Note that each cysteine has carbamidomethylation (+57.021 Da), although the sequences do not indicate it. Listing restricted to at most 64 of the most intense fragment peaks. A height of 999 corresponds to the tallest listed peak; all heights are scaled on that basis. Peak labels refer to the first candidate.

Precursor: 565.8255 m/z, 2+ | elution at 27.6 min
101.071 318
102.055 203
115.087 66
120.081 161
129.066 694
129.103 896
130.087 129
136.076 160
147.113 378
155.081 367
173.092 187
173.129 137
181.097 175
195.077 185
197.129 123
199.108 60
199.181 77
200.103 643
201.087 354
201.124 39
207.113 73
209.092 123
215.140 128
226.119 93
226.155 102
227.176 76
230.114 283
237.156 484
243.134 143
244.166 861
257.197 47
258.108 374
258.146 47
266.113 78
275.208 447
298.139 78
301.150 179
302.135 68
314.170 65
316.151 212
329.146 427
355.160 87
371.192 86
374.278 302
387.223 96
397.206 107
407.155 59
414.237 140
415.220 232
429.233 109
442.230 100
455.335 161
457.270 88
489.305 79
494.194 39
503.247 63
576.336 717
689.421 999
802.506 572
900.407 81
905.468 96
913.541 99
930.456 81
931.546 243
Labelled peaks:
m/z 689.42: y6
m/z 129.10: y1-H2O
m/z 576.34: y5
m/z 129.07: b2
m/z 200.10: b3
m/z 802.51: y7
m/z 275.21: y2
m/z 329.15: b4
m/z 147.11: y1
m/z 258.11: internal GAE
m/z 201.09: internal AE
m/z 101.07: a2
m/z 374.28: y3
m/z 931.55: y8
m/z 415.22: internal ISDV
m/z 316.15: internal ISD
m/z 102.06: imm(E)
m/z 173.09: internal AE-CO
m/z 301.15: a4
m/z 243.13: internal EI
m/z 414.24: a5
m/z 173.13: internal IS-CO
m/z 130.09: y1-NH3
m/z 215.14: internal EI-CO
m/z 429.23: internal IISD
m/z 442.23: b5
m/z 913.54: y8-H2O
m/z 457.27: y8-H2O²⁺
m/z 371.19: internal GAEI
m/z 489.31: y4
m/z 298.14: internal ISD-H2O
m/z 199.18: internal II-CO
m/z 227.18: internal II
m/z 302.14: internal SDV
m/z 314.17: internal AEI
m/z 257.20: y2-H2O
m/z 201.12: internal IS
Best candidate: AGAEIISDVKK (almost certain, 99%)
Modifications: none; Precursor mass error: +1.9 ppm; Share of listed intensity explained: 70%; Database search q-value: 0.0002; From protein: proton-translocating NAD(P)(+) transhydrogenase (TPE_1738, S5ZNP3); Position in protein: 44-54; Observed mass: 1129.636 Da

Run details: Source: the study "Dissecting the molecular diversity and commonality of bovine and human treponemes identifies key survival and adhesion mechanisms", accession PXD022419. Sample conditions: organism: Treponema pedis; material: cell pellet. The proteins had been digested by trypsin. Acquisition instrument: Q Exactive.